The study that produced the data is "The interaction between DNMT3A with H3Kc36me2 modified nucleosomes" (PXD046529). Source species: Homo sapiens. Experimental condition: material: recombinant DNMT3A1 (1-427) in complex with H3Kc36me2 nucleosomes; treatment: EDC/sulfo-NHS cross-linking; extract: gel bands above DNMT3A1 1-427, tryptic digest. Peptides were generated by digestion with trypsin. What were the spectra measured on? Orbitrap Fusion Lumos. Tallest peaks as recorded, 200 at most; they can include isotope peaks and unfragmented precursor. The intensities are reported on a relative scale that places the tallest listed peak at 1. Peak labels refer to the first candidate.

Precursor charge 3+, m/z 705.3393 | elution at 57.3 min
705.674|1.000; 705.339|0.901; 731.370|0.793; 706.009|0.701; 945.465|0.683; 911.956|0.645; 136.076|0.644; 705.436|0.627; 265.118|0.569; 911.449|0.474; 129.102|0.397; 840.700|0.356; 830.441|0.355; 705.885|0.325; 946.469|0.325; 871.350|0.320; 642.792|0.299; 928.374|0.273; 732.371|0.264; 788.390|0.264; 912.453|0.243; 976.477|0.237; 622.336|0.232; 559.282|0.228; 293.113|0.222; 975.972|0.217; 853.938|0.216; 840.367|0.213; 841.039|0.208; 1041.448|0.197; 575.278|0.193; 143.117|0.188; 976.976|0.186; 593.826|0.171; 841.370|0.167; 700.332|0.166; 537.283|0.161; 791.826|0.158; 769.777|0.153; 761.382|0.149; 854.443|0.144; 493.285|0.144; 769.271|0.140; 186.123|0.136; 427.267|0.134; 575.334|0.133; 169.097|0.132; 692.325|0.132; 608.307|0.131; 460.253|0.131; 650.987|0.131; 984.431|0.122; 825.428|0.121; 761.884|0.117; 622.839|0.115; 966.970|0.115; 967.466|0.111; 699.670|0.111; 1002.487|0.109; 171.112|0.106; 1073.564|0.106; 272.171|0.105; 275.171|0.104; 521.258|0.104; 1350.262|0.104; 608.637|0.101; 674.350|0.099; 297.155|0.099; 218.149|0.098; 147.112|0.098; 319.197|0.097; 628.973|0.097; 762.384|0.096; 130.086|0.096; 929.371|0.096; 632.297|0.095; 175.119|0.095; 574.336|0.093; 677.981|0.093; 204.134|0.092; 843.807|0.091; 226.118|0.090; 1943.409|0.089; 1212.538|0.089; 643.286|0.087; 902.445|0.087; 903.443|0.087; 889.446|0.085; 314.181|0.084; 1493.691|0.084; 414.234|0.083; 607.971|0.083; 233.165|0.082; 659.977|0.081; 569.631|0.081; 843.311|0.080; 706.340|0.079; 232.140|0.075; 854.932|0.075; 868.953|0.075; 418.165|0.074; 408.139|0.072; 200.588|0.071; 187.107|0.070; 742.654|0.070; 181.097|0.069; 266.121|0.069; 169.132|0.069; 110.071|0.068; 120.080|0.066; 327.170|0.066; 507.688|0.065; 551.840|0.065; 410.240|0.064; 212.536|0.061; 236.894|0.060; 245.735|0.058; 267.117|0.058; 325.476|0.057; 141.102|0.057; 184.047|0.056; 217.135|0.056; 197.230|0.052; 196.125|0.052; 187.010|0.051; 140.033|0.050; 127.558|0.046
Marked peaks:
147.112,y1 +K
218.149,y2 +A
275.171,y3 +G
460.253,y5 +NA
575.278,y6 +D
674.350,y7 +V
731.370,y8 +G
830.441,y9 +V
945.465,y10 +D
1073.564,y11 +K
537.283,y11 2+
593.826,y12 2+ +I
911.449,y17 2+
607.971,y17 3+
975.972,y18 2+ +E
650.987,y18 3+
293.113,b2 +YE
928.374,b7
1041.448,b8 +I
642.792,b10 2+ +KD
692.325,b11 2+ +V
129.102,y1-H2O
130.086,y1-NH3
902.445,y17-H2O 2+
966.970,y18-H2O 2+
265.118,a2
699.670,parent-NH3 3+
705.339,parent 3+
136.076,immonium Y
266.121,a2 M+1
608.307,y17 3+ M+1
608.637,y17 3+ M+2
705.674,parent 3+ M+1
706.009,parent 3+ M+2
706.340,parent 3+ M+3
732.371,y8 M+1
911.956,y17 2+ M+1
912.453,y17 2+ M+2
929.371,b7 M+1
946.469,y10 M+1
967.466,y18-H2O 2+ M+1
976.477,y18 2+ M+1
976.976,y18 2+ M+2
Putative IDs:
1. YENGK(+58.01)YDIKDVGVDNAGAK (confidence 55%)
Observed mass: 2112.996 Da